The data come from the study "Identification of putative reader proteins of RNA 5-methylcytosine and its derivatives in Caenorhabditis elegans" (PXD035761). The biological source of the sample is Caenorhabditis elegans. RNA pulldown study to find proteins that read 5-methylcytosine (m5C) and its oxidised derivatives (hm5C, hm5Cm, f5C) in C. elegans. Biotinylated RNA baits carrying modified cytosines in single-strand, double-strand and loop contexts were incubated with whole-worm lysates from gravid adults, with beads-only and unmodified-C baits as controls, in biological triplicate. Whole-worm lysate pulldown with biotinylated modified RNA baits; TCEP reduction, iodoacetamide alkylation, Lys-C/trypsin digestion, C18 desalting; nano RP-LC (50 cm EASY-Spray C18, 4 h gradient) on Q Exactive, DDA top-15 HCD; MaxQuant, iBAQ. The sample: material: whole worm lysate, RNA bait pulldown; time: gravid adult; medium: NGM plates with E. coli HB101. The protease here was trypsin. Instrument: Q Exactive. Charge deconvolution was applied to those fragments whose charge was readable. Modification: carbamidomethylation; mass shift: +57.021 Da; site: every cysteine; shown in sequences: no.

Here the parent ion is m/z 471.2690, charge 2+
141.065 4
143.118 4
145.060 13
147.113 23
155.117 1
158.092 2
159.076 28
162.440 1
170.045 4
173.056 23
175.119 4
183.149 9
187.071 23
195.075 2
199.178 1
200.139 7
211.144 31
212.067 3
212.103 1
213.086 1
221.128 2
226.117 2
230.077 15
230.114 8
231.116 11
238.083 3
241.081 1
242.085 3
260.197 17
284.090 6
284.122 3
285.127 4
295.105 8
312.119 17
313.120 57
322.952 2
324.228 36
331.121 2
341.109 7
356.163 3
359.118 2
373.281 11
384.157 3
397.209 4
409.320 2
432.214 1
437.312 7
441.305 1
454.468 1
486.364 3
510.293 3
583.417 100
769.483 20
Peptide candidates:
1) GDGEPIILK, probability 0.99
Modified residues: none
Formula: C42H72N10O14
Matched intensity: 69%
Measured neutral mass: 940.523 Da
Residues whose order the peaks leave open: G1-D2
Peak identities:
  145.060 a2
  147.113 y1
  159.076 internal-GE-CO
  173.056 b2
  183.149 internal-PI-CO
  187.071 internal-GE
  211.144 internal-PI
  212.067 b3-H2O
  230.077 b3
  260.197 y2
  284.122 internal-GEP
  324.228 internal-PII
  341.109 b4-H2O
  359.118 b4
  373.281 y3
  397.209 internal-GEPI
  437.312 internal-PIIL
  486.364 y4
  583.417 y5
  769.483 y7